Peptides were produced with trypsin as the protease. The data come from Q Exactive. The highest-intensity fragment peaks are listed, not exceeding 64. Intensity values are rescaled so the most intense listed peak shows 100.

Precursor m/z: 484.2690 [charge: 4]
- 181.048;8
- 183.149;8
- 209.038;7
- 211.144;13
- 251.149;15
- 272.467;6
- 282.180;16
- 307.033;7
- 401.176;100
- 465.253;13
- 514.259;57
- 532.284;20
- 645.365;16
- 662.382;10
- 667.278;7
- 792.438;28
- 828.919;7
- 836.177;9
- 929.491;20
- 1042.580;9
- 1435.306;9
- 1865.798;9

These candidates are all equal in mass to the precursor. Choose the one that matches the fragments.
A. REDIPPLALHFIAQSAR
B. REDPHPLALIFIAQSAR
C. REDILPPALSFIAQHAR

The answer is A. Matched b and y ions by option: 9 for A, 4 for B and 5 for C.

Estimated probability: 0.99
Peak labels:
183.149 int. IP-CO
211.144 int. IP
251.149 int. LH
282.180 int. PLA
401.176 b3
465.253 y8^2+
514.259 b4
532.284 y5
645.365 y6
662.382 y12^2+
792.438 y7
929.491 y8
1042.580 y9